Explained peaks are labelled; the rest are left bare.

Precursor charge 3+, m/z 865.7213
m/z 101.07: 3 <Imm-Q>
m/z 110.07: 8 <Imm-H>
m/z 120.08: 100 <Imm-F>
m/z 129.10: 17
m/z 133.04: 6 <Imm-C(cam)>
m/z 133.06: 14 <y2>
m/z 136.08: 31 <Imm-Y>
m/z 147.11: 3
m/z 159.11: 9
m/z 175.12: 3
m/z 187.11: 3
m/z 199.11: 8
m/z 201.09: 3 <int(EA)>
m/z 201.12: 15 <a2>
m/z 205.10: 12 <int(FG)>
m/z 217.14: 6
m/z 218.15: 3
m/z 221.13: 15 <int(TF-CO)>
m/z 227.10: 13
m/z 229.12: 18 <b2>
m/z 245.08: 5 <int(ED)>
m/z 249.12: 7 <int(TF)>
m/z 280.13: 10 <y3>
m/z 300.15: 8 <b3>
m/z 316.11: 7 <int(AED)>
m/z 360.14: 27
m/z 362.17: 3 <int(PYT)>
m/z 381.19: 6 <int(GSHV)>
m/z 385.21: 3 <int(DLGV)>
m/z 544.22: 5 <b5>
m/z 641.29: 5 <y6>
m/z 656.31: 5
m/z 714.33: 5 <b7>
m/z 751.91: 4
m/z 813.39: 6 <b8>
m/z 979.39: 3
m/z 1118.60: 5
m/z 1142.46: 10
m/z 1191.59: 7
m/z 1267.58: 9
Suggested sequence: VEAEDLGVYYC(+57.02)FQGSHVPYTFGG (fairly high, 90%)
Elemental formula: C119H163N27O37S; Matched intensity: 69%; Backbone bonds with an ion: 8 of 22; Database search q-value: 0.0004; Cleavage: one end was not made by the enzyme; Stretches of unproven order: V1-E2, E4-D5, L6-G7, Y9-V17, P18-T20

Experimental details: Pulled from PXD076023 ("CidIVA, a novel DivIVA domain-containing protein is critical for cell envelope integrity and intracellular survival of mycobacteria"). Sample conditions: organism: Mycobacterium smegmatis; material: cell lysate immunoprecipitate; treatment: anti-FLAG pull-down; time: 12 h growth. The proteins were cleaved with trypsin. Note that the data were acquired on orbitrap with HCD fragmentation.